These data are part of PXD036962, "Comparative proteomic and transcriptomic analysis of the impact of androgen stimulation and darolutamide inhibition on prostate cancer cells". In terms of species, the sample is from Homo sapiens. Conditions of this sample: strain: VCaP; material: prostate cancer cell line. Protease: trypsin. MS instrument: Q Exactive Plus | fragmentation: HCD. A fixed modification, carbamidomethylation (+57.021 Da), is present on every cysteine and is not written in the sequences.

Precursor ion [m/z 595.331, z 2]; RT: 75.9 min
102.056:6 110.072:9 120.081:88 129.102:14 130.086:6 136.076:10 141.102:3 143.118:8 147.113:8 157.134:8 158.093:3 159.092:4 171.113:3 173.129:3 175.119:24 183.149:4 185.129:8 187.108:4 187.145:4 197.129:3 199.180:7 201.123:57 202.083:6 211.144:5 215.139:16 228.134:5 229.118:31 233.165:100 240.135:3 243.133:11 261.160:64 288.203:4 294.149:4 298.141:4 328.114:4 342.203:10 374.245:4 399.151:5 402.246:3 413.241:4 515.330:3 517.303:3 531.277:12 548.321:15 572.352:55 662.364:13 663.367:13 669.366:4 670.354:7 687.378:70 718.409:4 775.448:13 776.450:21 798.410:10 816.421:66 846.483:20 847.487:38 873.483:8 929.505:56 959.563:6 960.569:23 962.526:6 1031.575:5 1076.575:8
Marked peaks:
- a2, 233.17
- imm F, 120.08
- y6, 687.38
- y7, 816.42
- b2, 261.16
- y8, 929.51
- y5, 572.35
- y1, 175.12
- int(LE-CO), 215.14
- int(LE), 243.13
- y7-H2O, 798.41
- y9, 1076.58
- int(GL-CO), 143.12
- y6-NH3, 670.35
- imm E, 102.06
- int(LN), 228.13
- y2, 288.20
- b3, 374.25
- y3, 402.25
- int(GL), 171.11
- y1-NH3, 158.09
- y4, 515.33
Call: LFLEN(+0.98)GLNLR 99%
Mods: deamidation on N5; Matched intensity: 59%; From protein: Transient receptor potential cation channel subfamily M member 8 (TRPM8, Q7Z2W7); Residues: 476-485; Order not shown by the fragments: none